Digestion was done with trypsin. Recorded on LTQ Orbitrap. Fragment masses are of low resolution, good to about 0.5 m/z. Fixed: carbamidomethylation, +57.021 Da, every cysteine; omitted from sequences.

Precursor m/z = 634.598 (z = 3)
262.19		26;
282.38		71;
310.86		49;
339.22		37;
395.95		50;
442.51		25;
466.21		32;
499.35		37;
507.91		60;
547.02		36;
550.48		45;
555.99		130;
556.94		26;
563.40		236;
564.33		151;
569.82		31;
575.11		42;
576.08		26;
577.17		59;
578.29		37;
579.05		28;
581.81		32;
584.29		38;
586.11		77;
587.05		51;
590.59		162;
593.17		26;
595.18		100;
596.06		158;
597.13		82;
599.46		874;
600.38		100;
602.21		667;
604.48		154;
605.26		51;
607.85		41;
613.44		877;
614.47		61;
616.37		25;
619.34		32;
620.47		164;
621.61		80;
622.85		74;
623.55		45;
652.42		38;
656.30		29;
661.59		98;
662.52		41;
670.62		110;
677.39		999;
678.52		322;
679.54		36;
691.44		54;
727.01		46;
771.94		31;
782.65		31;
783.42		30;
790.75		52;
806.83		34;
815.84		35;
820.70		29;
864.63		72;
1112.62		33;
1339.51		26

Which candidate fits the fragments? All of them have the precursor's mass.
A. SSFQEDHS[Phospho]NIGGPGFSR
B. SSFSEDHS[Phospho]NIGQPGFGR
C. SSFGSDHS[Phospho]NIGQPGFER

It is A, SSFQEDHS[Phospho]NIGGPGFSR.

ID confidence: almost certain
Assigned peaks:
- y2 +SR, 262.19
- y4 +GF, 466.21
- y5 +P, 563.40
- y6 +G, 620.47
- y6++, 310.86
- y7 +G, 677.39
- y8++ +I, 395.95
- y13++, 727.01
- b9, 1112.62
- b10++ +I, 613.44
- b12 +GG, 1339.51
- b12++, 670.62
- y11-H3PO4++, 555.99
- y11-H2O++, 596.06
- b9-H3PO4++, 507.91
- b10-H2O++, 604.48
- b11-H3PO4++, 593.17
- b12-H2O++, 661.59
- b15-H3PO4++, 771.94
- parent-H3PO4+++, 602.21
- y7 isotope, 678.52